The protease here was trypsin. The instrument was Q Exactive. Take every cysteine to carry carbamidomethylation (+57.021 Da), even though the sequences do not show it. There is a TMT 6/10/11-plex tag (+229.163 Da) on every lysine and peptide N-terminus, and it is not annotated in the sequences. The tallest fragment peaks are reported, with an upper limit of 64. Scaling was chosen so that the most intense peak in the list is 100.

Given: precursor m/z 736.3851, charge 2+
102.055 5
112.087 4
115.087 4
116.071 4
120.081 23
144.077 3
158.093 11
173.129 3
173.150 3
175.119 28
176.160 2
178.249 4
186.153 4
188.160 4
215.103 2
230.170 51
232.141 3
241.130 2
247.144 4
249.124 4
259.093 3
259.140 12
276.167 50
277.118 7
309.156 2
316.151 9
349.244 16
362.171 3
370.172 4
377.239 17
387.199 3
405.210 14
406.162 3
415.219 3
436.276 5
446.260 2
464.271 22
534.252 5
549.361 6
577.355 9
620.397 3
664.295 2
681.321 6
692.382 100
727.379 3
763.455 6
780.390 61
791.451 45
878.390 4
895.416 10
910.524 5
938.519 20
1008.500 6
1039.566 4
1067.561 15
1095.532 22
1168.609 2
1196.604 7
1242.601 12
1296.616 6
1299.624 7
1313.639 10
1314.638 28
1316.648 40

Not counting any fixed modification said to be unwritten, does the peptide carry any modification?
Modifications to report: none.

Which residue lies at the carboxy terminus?
Arginine (R).

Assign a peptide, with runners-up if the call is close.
{"FSIDVFEETR": "99%"}

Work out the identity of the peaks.
102.055 (imm. E) | 112.087 (imm. R-NH3) | 120.081 (imm. F) | 158.093 (y(1)-NH3) | 175.119 (y(1)) | 215.103 (internal DV) | 230.170 (cleaved tag) | 247.144 (internal VF) | 249.124 (internal FE-CO) | 259.093 (internal EE) | 259.140 (y(2)-NH3) | 276.167 (y(2)) | 277.118 (internal FE) | 316.151 (internal SID) | 349.244 (a(1)) | 362.171 (internal DVF) | 377.239 (b(1)) | 387.199 (y(3)-H2O) | 405.210 (y(3)) | 406.162 (internal FEE) | 415.219 (internal SIDV) | 436.276 (a(2)) | 446.260 (b(2)-H2O) | 464.271 (b(2)) | 534.252 (y(4)) | 549.361 (a(3)) | 577.355 (b(3)) | 664.295 (y(5)-NH3) | 681.321 (y(5)) | 692.382 (b(4)) | 727.379 (precursor-H2O^2+) | 763.455 (a(5)) | 780.390 (y(6)) | 791.451 (b(5)) | 878.390 (y(7)-NH3) | 895.416 (y(7)) | 910.524 (a(6)) | 938.519 (b(6)) | 1008.500 (y(8)) | 1039.566 (a(7)) | 1067.561 (b(7)) | 1095.532 (y(9)) | 1168.609 (a(8)) | 1196.604 (b(8))

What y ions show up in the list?
y1, y2, y3, y4, y5, y6, y7, y8 and y9.

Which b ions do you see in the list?
b1, b2, b3, b4, b5, b6, b7 and b8.

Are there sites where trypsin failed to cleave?
No.

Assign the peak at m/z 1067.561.
Peak at m/z 1067.561, assigned b(7): the first 7 residues (FSIDVFE), charge 1+.